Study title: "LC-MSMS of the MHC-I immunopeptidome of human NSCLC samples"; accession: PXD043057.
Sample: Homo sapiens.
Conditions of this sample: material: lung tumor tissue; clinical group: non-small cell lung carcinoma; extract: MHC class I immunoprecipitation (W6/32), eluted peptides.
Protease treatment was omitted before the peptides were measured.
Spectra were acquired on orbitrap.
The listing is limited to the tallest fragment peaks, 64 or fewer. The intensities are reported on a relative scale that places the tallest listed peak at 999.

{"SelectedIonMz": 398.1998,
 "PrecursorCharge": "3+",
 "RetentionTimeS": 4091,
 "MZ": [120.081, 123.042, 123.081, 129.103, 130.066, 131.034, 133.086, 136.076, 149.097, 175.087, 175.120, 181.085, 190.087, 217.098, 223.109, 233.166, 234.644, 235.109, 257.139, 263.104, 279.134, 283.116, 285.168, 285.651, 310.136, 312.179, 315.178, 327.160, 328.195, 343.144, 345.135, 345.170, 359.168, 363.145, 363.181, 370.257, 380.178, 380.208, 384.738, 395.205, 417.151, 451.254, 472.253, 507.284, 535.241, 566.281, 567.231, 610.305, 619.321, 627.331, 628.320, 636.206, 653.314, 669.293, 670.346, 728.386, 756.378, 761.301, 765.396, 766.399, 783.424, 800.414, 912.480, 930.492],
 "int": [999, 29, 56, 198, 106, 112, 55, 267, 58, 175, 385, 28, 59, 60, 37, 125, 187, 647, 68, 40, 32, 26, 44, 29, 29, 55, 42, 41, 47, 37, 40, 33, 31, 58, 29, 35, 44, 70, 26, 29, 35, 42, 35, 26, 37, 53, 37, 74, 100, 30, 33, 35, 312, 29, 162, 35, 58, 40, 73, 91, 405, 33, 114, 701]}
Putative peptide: DFFLSDRHR
Match confidence: very strong, 99%
Chemical formula: C53H77N17O15; Monoisotopic mass: 1191.5785 Da; Error: -0.8 ppm; Share of listed intensity explained: 61%; Bonds covered: 6 of 8; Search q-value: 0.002; Order taken from the database: D1-F2, S5-D6
Peak labels: y1 (175.120), y2 (312.179), y3 2+ (234.644), y5 (670.346), y6 (783.424), y7 (930.492), b2 (263.104), y3-NH3 (451.254), y4-NH3 (566.281), y5-NH3 (653.314), y5-NH3 2+ (327.160), y6-NH3 (766.399), y7-H2O (912.480), a2 (235.109), int SDR (359.168), int LSDR (472.253), imm F (120.081)